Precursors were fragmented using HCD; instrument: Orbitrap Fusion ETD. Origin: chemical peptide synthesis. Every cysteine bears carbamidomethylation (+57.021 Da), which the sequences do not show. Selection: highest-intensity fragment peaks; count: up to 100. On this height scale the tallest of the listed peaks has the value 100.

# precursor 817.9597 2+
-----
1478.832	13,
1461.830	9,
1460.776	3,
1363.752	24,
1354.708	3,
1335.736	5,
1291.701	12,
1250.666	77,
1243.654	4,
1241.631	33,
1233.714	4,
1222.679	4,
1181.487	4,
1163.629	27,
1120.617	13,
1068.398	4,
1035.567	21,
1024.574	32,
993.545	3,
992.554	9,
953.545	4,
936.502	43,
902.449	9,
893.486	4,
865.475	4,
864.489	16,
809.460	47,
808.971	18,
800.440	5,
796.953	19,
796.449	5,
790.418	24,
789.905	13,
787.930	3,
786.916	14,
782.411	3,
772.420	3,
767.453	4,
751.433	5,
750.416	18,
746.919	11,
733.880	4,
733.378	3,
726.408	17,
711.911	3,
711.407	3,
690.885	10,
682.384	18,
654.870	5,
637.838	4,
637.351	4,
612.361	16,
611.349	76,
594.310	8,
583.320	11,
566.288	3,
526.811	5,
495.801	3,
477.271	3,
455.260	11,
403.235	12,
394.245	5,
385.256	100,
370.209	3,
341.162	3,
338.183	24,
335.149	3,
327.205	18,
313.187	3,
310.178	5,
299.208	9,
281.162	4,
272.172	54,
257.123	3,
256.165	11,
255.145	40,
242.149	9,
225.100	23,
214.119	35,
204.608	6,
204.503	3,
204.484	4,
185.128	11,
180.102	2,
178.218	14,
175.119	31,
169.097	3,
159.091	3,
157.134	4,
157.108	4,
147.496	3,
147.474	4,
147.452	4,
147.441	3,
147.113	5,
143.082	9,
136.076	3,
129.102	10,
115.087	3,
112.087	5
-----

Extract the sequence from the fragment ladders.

Precursor (2+) at m/z 817.9597: neutral mass 1633.905 Da.

Series: y; read from: C-terminus; start: water plus a proton (19.018):
y1 175.119: +156.101 = R
y2 272.172: +97.053 = P
y3 385.256: +113.084 = L/I
y5 611.349: +226.093 = a gap, perhaps E + P
y6 767.453: +156.104 = R
y7 953.545: +186.092 = W
Difference between MH+ and the last y ion: 681.37 = a gap (residues unknown)

From a start of one proton (1.007), the b ions read from the N-terminal end:
b2 143.082: +142.075 = maybe A + A
b3 214.119: +71.037 = A
b4 327.205: +113.086 = L/I
b5 455.260: +128.055 = Q
b6 583.320: +128.060 = Q
b7 682.384: +99.064 = V
b9 1024.574: +342.190 = a gap, perhaps R + W
b11 1250.666: +226.092 = a gap, perhaps E + P
b12 1363.752: +113.086 = L/I
Remainder from the last b ion to MH+ minus water: 253.15 = a gap, perhaps P + R

The steps fix [142.075]ALQQVWR[226.092]LPR, where a mass stands for residues that they leave open. L = Leu or Ile.

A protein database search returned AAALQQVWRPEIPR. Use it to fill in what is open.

142.075 = AA (calculated 142.074)
226.092 = PE (calculated 226.095)
Total: 1633.905 Da calculated, 1633.905 Da from the precursor.

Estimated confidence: very strong, 99%
Explained peaks: {"175.119": "y1", "272.172": "y2", "385.256": "y3", "611.349": "y5", "767.453": "y6", "953.545": "y7", "477.271": "y7(2+)", "526.811": "y8(2+)", "654.870": "y10(2+)", "711.407": "y11(2+)", "746.919": "y12(2+)", "143.082": "b2", "214.119": "b3", "327.205": "b4", "455.260": "b5", "583.320": "b6", "682.384": "b7", "1024.574": "b9", "1250.666": "b11", "1363.752": "b12", "1460.776": "b13", "157.108": "y1-18", "255.145": "y2-17", "750.416": "y6-17", "936.502": "y7-17", "1035.567": "y8-17", "1163.629": "y9-17", "1291.701": "y10-17", "566.288": "b6-17", "115.087": "a2", "299.208": "a4", "1222.679": "a11", "808.971": "prec-18(2+)", "809.460": "prec-17(2+)", "242.149": "internal LQ", "257.123": "internal QQ", "313.187": "internal ALQ", "370.209": "internal LQQ", "112.087": "immonium R-17", "159.091": "immonium W", "612.361": "y5 13C", "711.911": "y11(2+) 13C"}
Looks chimeric with: AIAFLQQPRSLTYK (2+), giving y1 147.113, b2 185.128, b3 256.165, y2 310.178, b4 403.235, y7 864.489, y8 992.554, y9 1120.617